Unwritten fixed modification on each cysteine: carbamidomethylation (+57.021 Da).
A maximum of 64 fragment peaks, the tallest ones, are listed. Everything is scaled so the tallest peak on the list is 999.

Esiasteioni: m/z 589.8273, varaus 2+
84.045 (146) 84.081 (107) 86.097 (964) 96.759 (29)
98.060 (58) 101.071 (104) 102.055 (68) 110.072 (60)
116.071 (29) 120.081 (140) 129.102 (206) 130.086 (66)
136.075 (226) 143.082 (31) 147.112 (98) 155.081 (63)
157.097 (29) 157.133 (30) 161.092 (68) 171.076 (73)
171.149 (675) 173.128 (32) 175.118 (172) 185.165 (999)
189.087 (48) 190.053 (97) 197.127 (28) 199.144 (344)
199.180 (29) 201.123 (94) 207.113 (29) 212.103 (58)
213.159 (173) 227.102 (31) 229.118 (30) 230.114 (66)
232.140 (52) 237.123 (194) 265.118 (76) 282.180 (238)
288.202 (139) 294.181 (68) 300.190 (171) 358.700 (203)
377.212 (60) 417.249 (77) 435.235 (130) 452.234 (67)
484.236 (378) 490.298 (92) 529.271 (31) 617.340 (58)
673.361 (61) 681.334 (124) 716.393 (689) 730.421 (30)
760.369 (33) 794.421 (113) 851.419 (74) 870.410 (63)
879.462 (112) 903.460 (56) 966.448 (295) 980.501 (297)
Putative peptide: VVTYPELTTR, secure, 99%
PTMs: none; Molecular formula: C53H87N13O17; Precursor error: +4.9 ppm; Matched intensity: 52%; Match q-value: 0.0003; Protein: Phenylalanine--tRNA ligase beta subunit (TRIADDRAFT_50402, B3RZG9); Precursor neutral mass: 1177.640 Da
Fragment annotation: 175.118 is y1, 377.212 is y3, 490.298 is y4, 716.393 is y6, 358.700 is y6++, 879.462 is y7, 980.501 is y8, 199.144 is b2, 300.190 is b3, 282.180 is b3-H2O, 171.149 is a2, 173.128 is VT-CO internal, 201.123 is VT internal, 227.102 is PE internal, 237.123 is TY-CO internal, 265.118 is TY internal, 84.045 is E-H2O immonium, 86.097 is L/I immonium, 102.055 is E immonium, 136.075 is Y immonium

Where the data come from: The sample was taken from Trichoplax sp. H2. Recorded for this sample: material: whole animals. The digestion used trypsin. The instrument in this experiment was Q Exactive; ions were fragmented by HCD.